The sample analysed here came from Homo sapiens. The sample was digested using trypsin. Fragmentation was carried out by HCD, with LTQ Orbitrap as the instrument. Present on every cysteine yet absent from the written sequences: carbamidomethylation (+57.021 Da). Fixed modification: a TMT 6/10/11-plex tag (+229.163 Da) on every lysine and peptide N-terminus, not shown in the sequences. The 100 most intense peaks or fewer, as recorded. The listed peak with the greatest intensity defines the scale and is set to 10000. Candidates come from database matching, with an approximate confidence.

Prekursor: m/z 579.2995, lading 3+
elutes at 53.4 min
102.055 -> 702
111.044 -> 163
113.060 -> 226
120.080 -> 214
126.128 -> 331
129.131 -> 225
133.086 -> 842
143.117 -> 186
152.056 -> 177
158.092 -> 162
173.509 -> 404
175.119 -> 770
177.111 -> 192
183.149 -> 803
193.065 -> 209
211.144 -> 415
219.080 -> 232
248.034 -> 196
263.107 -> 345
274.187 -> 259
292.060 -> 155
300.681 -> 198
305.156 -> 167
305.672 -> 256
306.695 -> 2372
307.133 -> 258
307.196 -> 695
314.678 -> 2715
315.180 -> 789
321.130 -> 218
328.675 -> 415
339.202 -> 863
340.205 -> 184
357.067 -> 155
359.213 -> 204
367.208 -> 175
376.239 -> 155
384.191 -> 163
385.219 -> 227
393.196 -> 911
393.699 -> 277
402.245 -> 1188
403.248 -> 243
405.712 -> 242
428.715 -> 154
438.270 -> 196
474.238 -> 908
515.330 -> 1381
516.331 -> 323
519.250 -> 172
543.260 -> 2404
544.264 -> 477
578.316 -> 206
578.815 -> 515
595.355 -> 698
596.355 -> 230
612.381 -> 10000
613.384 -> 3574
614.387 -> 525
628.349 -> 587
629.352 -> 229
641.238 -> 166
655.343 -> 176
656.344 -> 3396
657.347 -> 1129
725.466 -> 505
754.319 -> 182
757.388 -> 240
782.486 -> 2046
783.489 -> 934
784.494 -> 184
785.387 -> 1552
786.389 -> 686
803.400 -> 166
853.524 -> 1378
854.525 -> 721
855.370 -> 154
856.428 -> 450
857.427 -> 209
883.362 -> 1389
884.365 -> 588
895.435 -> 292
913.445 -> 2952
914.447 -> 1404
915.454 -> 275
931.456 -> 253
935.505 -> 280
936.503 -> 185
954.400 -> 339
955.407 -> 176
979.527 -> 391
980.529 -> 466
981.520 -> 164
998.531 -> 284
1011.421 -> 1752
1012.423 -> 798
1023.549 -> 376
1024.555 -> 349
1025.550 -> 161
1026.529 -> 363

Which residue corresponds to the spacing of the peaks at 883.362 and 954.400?
Gap: 71.038 | Match: alanine (A) | Residue mass: 71.037

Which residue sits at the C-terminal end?
R = arginine.

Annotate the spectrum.
175.119  y(1) +R
274.187  y(2) +V
402.245  y(3) +Q
515.330  y(4) +L
612.381  y(5) +P
306.695  y(5)++
725.466  y(6) +L
782.486  y(7) +G
853.524  y(8) +A
359.213  b(1) +E
474.238  b(2) +D
641.238  b(3) +S(ph)
754.319  b(4) +L
883.362  b(5) +E
954.400  b(6) +A
1011.421  b(7) +G
158.092  y(1)-NH3
385.219  y(3)-NH3
595.355  y(5)-NH3
543.260  b(3)-H3PO4
656.344  b(4)-H3PO4
785.387  b(5)-H3PO4
856.428  b(6)-H3PO4
913.445  b(7)-H3PO4
1026.529  b(8)-H3PO4
855.370  a(5)
183.149  internal-LP-CO
211.144  internal-LP
339.202  internal-PLQ
438.270  internal-PLQV
102.055  imm E
126.128  reporter ion
129.131  reporter ion
307.196  y(5)++ isotope
340.205  internal-PLQ isotope
403.248  y(3) isotope
516.331  y(4) isotope
544.264  b(3)-H3PO4 isotope
596.355  y(5)-NH3 isotope
613.384  y(5) isotope
614.387  y(5) 2nd isotope
657.347  b(4)-H3PO4 isotope
783.489  y(7) isotope
784.494  y(7) 2nd isotope
786.389  b(5)-H3PO4 isotope
854.525  y(8) isotope
857.427  b(6)-H3PO4 isotope
884.365  b(5) isotope
914.447  b(7)-H3PO4 isotope
915.454  b(7)-H3PO4 2nd isotope
955.407  b(6) isotope
1012.423  b(7) isotope

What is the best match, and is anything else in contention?
EDS(ph)LEAGLPLQVR - 0.99

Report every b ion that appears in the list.
b1, b2, b3, b4, b5, b6 and b7.

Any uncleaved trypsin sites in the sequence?
No missed sites.